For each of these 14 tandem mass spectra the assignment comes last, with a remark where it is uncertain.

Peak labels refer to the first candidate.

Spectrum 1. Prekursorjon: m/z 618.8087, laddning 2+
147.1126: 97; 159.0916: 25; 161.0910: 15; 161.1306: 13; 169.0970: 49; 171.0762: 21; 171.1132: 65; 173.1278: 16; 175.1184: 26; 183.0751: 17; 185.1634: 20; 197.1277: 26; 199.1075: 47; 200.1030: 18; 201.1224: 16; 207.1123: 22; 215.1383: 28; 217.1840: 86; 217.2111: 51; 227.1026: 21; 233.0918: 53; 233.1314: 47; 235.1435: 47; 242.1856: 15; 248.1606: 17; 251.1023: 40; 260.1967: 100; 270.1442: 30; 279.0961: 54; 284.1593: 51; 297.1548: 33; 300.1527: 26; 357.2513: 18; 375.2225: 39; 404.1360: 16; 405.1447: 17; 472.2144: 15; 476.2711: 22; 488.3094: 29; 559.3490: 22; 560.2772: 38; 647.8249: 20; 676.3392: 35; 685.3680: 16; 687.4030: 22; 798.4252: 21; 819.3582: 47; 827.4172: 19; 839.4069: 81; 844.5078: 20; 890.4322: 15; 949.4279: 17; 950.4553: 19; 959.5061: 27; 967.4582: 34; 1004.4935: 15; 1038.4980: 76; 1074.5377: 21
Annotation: no assignments
Matches: no peptide assigned

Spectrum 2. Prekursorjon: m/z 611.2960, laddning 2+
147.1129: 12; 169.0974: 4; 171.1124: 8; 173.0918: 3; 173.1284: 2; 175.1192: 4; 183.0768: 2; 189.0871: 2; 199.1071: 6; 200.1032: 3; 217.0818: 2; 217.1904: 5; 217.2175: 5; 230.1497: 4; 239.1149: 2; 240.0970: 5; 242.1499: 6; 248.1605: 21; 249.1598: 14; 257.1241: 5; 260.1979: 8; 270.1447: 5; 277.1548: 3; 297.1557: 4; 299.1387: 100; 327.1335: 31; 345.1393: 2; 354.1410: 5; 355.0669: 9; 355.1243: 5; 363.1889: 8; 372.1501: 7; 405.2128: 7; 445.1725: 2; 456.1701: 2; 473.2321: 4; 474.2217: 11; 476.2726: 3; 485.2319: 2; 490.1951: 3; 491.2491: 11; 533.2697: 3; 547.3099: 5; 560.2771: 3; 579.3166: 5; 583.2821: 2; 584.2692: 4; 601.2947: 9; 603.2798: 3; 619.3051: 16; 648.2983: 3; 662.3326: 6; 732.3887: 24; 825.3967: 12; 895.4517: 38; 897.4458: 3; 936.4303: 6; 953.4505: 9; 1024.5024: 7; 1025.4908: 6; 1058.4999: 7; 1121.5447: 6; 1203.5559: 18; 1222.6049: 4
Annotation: 147.1129 (y1 +K), 248.1605 (y2 +T), 363.1889 (y3 +D), 491.2491 (y4 +Q), 619.3051 (y5 +Q), 732.3887 (y6 +I), 895.4517 (y7 +Y), 327.1335 (b2 +YY), 490.1951 (b3 +Y), 603.2798 (b4 +I), 230.1497 (y2-H2O), 473.2321 (y4-H2O), 474.2217 (y4-NH3), 601.2947 (y5-H2O), 299.1387 (a2), 189.0871 (internal DT-CO), 217.0818 (internal DT), 242.1499 (internal IQ), 249.1598 (internal YI-CO), 257.1241 (internal QQ), 277.1548 (internal YI), 345.1393 (internal QDT), 372.1501 (internal QQD), 405.2128 (internal YIQ), 485.2319 (internal IQQD), 533.2697 (internal YIQQ)
Matches:
1. YYYIQQDTK 0.90
Calculated mass: 1220.5714 Da; Matched intensity: 64%; Backbone bonds with an ion: 7 of 8

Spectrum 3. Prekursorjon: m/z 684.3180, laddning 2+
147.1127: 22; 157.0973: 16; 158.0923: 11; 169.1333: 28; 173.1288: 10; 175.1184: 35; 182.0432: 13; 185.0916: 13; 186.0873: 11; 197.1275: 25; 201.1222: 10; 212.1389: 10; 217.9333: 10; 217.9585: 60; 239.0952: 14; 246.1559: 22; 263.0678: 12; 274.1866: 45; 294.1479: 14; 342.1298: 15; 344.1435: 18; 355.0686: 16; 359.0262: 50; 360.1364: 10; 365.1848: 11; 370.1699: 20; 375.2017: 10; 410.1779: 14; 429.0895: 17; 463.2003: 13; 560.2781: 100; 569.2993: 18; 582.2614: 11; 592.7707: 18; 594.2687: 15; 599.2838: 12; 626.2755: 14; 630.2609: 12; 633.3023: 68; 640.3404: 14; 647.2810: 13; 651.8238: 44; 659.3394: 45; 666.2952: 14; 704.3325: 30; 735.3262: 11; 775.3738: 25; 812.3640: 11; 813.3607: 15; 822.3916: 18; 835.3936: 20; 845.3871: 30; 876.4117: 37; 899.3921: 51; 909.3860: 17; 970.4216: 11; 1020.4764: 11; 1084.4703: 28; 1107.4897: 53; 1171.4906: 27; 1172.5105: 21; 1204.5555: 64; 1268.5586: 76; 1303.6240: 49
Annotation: 147.1127 (y1 +K), 294.1479 (y2 +M(+15.99)), 365.1848 (y3 +A), 812.3640 (y6 +W(+3.99)EQ), 899.3921 (y7 +S), 970.4216 (y8 +A), 1084.4703 (y9 +N), 1268.5586 (y11 +PS), 197.1275 (b2 +VP), 835.3936 (y7-CH4SO), 1020.4764 (y9-CH4SO), 1204.5555 (y11-CH4SO), 626.2755 (y11-NH3^2), 169.1333 (a2), 370.1699 (internal PSNA), 647.2810 (internal PSNASW(+3.99))
Matches:
1. VPSNASW(+3.99)EQAM(+15.99)K 0.55

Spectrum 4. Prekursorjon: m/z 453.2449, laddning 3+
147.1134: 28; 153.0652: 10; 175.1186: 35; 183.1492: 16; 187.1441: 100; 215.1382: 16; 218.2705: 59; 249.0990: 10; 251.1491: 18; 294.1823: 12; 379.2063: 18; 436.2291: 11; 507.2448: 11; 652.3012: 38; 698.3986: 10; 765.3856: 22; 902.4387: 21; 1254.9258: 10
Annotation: 175.1186 (y1 +R), 436.2291 (y3 +AW(+3.99)), 652.3012 (y5 +SE), 765.3856 (y6 +L), 902.4387 (y7 +H), 215.1382 (b2 +TI), 507.2448 (y8-NH3^2), 187.1441 (a2), 251.1491 (internal HL), 379.2063 (internal LQH)
Matches:
1. TILQHLSEAW(+3.99)R 0.85
Calculated mass: 1356.7150 Da; Matched intensity: 65%; Backbone bonds with an ion: 6 of 10; Taxon: Homo sapiens

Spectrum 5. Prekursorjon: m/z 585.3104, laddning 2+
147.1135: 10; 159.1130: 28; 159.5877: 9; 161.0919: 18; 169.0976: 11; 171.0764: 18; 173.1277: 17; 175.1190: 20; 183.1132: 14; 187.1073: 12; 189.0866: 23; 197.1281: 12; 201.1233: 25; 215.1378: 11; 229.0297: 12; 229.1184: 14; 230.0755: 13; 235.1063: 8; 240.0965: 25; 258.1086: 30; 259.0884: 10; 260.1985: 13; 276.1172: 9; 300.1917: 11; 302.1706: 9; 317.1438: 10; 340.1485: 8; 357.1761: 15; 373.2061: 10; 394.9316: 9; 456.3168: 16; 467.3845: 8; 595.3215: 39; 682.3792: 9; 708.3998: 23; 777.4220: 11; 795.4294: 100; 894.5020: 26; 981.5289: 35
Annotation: 175.1190 (y1 +R), 595.3215 (y5), 708.3998 (y6 +L), 795.4294 (y7 +S), 894.5020 (y8 +V), 981.5289 (y9 +S), 189.0866 (b2 +TS), 276.1172 (b3 +S), 777.4220 (y7-H2O), 171.0764 (b2-H2O), 258.1086 (b3-H2O), 357.1761 (b4-H2O), 161.0919 (a2), 159.1130 (internal SV-CO), 169.0976 (internal SV-H2O), 173.1277 (internal SL-CO), 183.1132 (internal SL-H2O), 187.1073 (internal SV), 197.1281 (internal LT-H2O), 201.1233 (internal SL), 215.1378 (internal LT), 300.1917 (internal VSL), 302.1706 (internal SLT), 373.2061 (internal SLTA)
Matches:
1. TSSVSLTATFR 0.99
Calculated mass: 1168.6088 Da; Matched intensity: 75%; Backbone bonds with an ion: 6 of 10; Taxon: Homo sapiens

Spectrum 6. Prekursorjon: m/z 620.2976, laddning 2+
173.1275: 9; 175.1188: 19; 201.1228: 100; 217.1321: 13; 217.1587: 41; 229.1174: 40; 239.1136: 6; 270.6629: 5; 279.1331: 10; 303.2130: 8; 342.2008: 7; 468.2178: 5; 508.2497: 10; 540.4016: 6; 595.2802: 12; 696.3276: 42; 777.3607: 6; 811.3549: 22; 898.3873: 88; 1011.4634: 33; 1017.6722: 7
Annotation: no assignments
Matches: no confident match

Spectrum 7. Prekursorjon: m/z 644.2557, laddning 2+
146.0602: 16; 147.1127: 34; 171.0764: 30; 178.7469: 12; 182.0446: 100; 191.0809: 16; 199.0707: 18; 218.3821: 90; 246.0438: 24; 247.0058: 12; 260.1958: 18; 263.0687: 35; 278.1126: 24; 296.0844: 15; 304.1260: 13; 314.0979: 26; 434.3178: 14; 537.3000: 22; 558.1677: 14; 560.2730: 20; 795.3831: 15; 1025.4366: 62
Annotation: 147.1127 (y1 +K), 260.1958 (y2 +I), 537.3000 (y4 +SW(+3.99)), 795.3831 (y6 +EE), 1025.4366 (y8 +DD), 263.0687 (b2 +DM(+15.99)), 199.0707 (b2-CH4SO), 314.0979 (b3-CH4SO), 558.1677 (b5-CH4SO)
Matches:
1. DM(+15.99)DDEESW(+3.99)IK 0.85
Calculated mass: 1286.4973 Da; Matched intensity: 39%; Backbone bonds with an ion: 5 of 9; Taxon: Homo sapiens

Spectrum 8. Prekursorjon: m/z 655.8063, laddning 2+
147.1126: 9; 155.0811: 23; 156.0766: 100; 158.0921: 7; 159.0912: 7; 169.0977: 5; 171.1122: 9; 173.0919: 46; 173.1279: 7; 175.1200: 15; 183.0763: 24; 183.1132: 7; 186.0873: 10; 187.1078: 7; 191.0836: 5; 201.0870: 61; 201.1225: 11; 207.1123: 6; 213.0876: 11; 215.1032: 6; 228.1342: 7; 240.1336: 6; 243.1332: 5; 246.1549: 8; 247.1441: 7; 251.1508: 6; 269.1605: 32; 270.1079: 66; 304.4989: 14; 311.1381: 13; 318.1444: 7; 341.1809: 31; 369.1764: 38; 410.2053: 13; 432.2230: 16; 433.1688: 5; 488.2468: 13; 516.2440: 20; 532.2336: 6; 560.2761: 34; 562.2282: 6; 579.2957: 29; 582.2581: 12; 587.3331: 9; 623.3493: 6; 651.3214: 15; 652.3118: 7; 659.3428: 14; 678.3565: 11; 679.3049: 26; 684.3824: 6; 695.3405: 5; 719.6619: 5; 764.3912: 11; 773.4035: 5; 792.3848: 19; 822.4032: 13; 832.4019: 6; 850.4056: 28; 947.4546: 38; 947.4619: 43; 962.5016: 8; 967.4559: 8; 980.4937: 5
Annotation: 156.0766 (y1 +H), 269.1605 (y2 +L), 432.2230 (y3 +Y), 579.2957 (y4 +F), 678.3565 (y5 +V), 850.4056 (y7 +GD), 947.4619 (y8 +P), 201.0870 (b2 +EA), 251.1508 (y2-H2O), 832.4019 (y7-H2O), 183.0763 (b2-H2O), 173.0919 (a2), 270.1079 (internal PGD), 318.1444 (internal YPG), 369.1764 (internal PGDV), 410.2053 (internal VFY), 433.1688 (internal YPGD), 516.2440 (internal PGDVF), 679.3049 (internal PGDVFY)
Matches:
1. EAYPGDVFYLH 0.99
Calculated mass: 1309.5979 Da; Matched intensity: 55%; Backbone bonds with an ion: 8 of 10; Taxon: Homo sapiens

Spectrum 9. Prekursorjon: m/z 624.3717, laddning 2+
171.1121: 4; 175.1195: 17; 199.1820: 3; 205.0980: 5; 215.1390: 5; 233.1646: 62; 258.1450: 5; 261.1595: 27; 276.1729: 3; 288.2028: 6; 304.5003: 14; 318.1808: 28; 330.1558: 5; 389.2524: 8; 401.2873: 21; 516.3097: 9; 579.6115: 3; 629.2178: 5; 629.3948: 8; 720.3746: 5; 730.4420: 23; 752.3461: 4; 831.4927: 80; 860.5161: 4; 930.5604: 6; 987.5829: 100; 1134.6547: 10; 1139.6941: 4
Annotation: 288.2028 (y2 +VR(+14.02)), 401.2873 (y3 +I), 516.3097 (y4 +D), 629.3948 (y5 +L), 730.4420 (y6 +T), 831.4927 (y7 +T), 930.5604 (y8 +V), 987.5829 (y9 +G), 1134.6547 (y10 +F), 261.1595 (b2 +IF), 318.1808 (b3 +G), 233.1646 (a2), 205.0980 (internal FG), 215.1390 (internal TL), 258.1450 (internal GVT)
Matches:
1. IFGVTTLDIVR(+14.02) 0.70
2. IFGVTTLD(+14.02)IVR 0.10

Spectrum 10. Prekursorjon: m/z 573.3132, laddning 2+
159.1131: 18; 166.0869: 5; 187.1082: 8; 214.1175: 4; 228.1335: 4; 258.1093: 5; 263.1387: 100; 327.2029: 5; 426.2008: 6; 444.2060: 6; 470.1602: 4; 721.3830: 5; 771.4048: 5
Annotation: 166.0869 (y1 +F), 263.1387 (y2 +P), 187.1082 (b2 +SV), 444.2060 (b5 +GAE), 426.2008 (b5-H2O), 159.1131 (a2), 214.1175 (internal NV), 228.1335 (internal LN), 258.1093 (internal GAE), 327.2029 (internal LNV)
Matches:
1. SVGAELNVLPF 0.80

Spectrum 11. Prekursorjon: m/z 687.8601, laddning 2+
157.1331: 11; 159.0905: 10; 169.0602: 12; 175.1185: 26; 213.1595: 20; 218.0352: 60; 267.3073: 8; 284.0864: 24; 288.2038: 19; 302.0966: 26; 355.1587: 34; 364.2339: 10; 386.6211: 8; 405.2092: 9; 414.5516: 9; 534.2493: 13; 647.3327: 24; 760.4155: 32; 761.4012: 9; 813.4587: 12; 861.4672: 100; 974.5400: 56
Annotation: 175.1185 (y1 +R), 405.2092 (y3 +SE(+14.02)), 534.2493 (y4 +E), 647.3327 (y5 +L), 760.4155 (y6 +L), 861.4672 (y7 +T), 974.5400 (y8 +L), 302.0966 (b3 +EGD), 169.0602 (b2-H2O), 284.0864 (b3-H2O), 213.1595 (internal VL)
Matches:
1. EGDVLTLLESE(+14.02)R 0.80
2. EGDVLTLLE(+14.02)SER 0.05
Taxon: Homo sapiens

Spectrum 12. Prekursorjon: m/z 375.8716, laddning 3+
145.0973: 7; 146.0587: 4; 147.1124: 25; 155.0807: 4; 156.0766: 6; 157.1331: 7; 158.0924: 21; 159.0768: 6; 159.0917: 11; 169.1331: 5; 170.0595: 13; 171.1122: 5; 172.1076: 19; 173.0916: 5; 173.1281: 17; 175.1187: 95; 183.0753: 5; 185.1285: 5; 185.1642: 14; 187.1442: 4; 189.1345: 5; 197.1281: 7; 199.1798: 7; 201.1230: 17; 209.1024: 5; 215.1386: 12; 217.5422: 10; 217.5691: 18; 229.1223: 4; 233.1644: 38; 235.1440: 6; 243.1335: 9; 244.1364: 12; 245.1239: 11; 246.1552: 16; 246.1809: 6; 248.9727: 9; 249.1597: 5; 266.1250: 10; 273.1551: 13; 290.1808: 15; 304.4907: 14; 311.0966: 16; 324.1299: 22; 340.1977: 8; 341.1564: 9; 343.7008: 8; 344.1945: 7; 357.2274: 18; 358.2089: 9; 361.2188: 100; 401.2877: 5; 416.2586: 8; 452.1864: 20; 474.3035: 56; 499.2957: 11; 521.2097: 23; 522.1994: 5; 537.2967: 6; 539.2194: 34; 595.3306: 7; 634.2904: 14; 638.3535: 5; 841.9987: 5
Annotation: 189.1345 (y1 +R(+14.02)), 290.1808 (y2 +T), 361.2188 (y3 +A), 474.3035 (y4 +L), 324.1299 (b3 +DAH), 452.1864 (b4 +Q), 539.2194 (b5 +S), 172.1076 (y1-NH3), 273.1551 (y2-NH3), 344.1945 (y3-NH3), 521.2097 (b5-H2O), 634.2904 (b6-H2O), 159.0768 (a2)
Matches:
1. DAHQSLLATR(+14.02) 0.85
Calculated mass: 1124.5938 Da; Matched intensity: 36%; Backbone bonds with an ion: 7 of 9; Taxon: Homo sapiens

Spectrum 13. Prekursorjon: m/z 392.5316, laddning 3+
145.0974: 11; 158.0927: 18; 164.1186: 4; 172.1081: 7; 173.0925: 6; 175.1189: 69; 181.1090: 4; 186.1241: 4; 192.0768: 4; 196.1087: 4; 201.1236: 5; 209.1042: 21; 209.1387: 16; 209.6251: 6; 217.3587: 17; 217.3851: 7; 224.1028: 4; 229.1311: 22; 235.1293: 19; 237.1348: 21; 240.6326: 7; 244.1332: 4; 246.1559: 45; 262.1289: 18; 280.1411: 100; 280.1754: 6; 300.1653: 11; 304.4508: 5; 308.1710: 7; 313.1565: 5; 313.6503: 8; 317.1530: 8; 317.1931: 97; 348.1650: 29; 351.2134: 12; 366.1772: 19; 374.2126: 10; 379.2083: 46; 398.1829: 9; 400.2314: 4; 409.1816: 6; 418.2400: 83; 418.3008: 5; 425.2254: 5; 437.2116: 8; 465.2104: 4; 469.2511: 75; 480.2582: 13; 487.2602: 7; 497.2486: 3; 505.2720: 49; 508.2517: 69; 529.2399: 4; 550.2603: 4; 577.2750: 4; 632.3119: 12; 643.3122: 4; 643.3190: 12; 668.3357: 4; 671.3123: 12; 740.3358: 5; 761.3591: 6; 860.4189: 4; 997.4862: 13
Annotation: 175.1189 (y1 +R), 246.1559 (y2 +A), 317.1931 (y3 +A), 418.2400 (y4 +T), 209.6251 (y4^2), 505.2720 (y5 +S), 668.3357 (y6 +Y), 280.1411 (b3 +AAH), 379.2083 (b4 +V), 508.2517 (b5 +E), 671.3123 (b6 +Y), 158.0927 (y1-NH3), 229.1311 (y2-NH3), 300.1653 (y3-NH3), 400.2314 (y4-H2O), 487.2602 (y5-H2O), 244.1332 (y5-H2O^2), 262.1289 (b3-H2O), 740.3358 (b7-H2O), 351.2134 (a4), 480.2582 (a5), 643.3190 (a6), 145.0974 (internal TA-CO), 173.0925 (internal TA), 181.1090 (internal AH-CO), 209.1042 (internal AH), 209.1387 (internal HV-CO), 237.1348 (internal HV), 308.1710 (internal AHV), 348.1650 (internal HVE-H2O), 366.1772 (internal HVE), 437.2116 (internal AHVE), 529.2399 (internal HVEY)
Matches:
1. AAHVEYSTAAR 0.98
Calculated mass: 1174.5731 Da; Matched intensity: 76%; Backbone bonds with an ion: 8 of 10; Taxon: Homo sapiens

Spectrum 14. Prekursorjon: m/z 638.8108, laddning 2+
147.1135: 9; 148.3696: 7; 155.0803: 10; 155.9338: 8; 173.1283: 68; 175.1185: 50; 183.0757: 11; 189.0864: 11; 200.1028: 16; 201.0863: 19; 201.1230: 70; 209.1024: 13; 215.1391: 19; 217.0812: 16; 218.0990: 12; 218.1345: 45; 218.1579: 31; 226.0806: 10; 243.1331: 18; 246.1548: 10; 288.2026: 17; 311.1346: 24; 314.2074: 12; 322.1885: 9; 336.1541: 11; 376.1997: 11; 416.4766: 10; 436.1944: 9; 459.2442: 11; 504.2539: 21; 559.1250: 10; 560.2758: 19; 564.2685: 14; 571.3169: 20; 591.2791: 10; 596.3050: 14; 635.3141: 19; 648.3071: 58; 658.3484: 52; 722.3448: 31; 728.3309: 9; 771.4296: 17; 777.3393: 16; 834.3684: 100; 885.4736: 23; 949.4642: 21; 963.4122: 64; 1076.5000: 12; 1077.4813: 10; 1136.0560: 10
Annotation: 246.1548 (y2 +GR(+14.02)), 504.2539 (y6), 591.2791 (y7 +S), 648.3071 (y8 +G), 777.3393 (y9 +E), 834.3684 (y10 +G), 963.4122 (y11 +E), 1076.5000 (y12 +L), 201.1230 (b2 +SL), 314.2074 (b3 +L), 173.1283 (a2)
Matches:
1. SLLEGEGSSGGGGR(+14.02) 0.80

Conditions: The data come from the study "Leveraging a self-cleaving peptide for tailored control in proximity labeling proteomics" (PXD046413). The specimen is from Homo sapiens. Protease used: trypsin. Acquired on Q Exactive HF. Fragment m/z values are singly charged equivalents where a charge could be assigned, and as recorded otherwise.